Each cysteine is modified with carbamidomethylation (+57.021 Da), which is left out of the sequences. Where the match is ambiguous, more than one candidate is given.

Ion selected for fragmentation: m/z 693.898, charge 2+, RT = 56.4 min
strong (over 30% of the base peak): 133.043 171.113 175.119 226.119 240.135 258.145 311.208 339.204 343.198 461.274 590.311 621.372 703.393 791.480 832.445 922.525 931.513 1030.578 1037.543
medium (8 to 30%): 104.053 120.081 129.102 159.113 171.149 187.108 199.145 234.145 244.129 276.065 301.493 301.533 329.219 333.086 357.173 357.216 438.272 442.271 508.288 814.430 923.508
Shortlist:
#1 LGSVVVEIENLSK 0.99
Modified residues: none | Chemical formula: C61H107N15O21 | Calculated mass: 1385.7766 Da | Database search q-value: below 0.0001 | Observed mass: 1385.781 Da | Residues whose order the peaks leave open: L1-G2, N10-L11, S12-K13
Peak annotations:
234.15	y(2)
461.27	y(4)
590.31	y(5)
703.39	y(6)
832.45	y(7)
931.51	y(8)
1030.58	y(9)
171.11	b(2)
258.15	b(3)
357.22	b(4)
129.10	y(1)-18
329.22	y(3)-18
343.20	y(6)-18(2+)
814.43	y(7)-18
240.14	b(3)-18
339.20	b(4)-18
438.27	b(5)-18
159.11	internal SV-28
171.15	internal VV-28
187.11	internal SV
199.15	internal VV
226.12	internal GSV-18
244.13	internal GSV
Probable second peptide in the scan: MGCDMVALSFVR [z=2] - y(1) 175.12, y(4) 508.29, y(5) 621.37, y(7) 791.48, y(9) 1037.54

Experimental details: The sample was obtained from Streptomyces peucetius subsp. caesius. Peptides were generated by digestion with trypsin. Which instrument and fragmentation? Q Exactive HF and HCD.